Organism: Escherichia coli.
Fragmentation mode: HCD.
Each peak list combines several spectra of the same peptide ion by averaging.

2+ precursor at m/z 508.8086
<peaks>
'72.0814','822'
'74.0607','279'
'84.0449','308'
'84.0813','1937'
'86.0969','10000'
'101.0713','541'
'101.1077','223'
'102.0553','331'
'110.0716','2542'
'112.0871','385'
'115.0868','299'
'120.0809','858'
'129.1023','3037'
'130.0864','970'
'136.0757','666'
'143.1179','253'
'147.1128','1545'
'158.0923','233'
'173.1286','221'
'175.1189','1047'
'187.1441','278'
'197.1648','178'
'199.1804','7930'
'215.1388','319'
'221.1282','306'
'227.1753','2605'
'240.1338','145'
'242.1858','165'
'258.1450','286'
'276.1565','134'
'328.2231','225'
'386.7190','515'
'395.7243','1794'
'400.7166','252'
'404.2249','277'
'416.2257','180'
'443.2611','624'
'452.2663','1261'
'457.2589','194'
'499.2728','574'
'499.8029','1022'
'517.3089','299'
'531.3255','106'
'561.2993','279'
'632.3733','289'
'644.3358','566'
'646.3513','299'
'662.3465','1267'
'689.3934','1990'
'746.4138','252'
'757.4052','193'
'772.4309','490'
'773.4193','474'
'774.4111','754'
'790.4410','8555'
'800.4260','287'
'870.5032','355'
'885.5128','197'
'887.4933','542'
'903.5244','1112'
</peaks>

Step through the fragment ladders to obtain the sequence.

From precursor m/z 508.8086 and charge 2+, the neutral mass comes to 1015.603 Da.

y series, read from the C-terminus, beginning at water plus a proton (19.018):
y1 147.1128: +128.0950 = K
y2 276.1565: +129.0437 = E
y4 531.3255: +255.1690 = a gap, perhaps R + V
y5 632.3733: +101.0478 = T
y6 689.3934: +57.0201 = G
y7 790.4410: +101.0476 = T
y8 903.5244: +113.0834 = L/I
Interval from the last y ion to the full peptide (MH+): 113.09 = L/I

In the b series, reading runs from the N-terminus and begins at a proton (1.007):
b2 227.1753: +226.1680 = maybe L/I + L/I
b3 328.2231: +101.0478 = T
b 870.5032: +542.2801 = a gap, not read here
How far from the last b ion to MH+ minus water? 128.10 = K

From these steps alone: LLTGT(255.1690 Da)EK. Leu and Ile weigh the same, so both are written L.

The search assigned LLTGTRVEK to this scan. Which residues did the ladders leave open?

255.1690 = RV (calculated 255.170)
Peptide mass: 1015.603 Da (calculated).

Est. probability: 99%
Marked peaks:
72.0814	imm(V)
74.0607	imm(T)
84.0449	imm(E-18)
84.0813	imm(K-17)
86.0969	imm(L/I)
101.1077	imm(K)
102.0553	imm(E)
112.0871	imm(R-17)
129.1023	y1-18
130.0864	y1-17
147.1128	y1
187.1441	int LT-28
199.1804	a2
215.1388	int LT
227.1753	b2
258.1450	y2-18
276.1565	y2
328.2231	b3
386.7190	y7-18^2
395.7243	y7^2
416.2257	int TGTR
443.2611	y8-18^2
452.2663	y8^2
499.8029	prec-18^2
531.3255	y4
632.3733	y5
689.3934	y6
772.4309	y7-18
773.4193	y7-17
790.4410	y7
870.5032	b8
885.5128	y8-18
903.5244	y8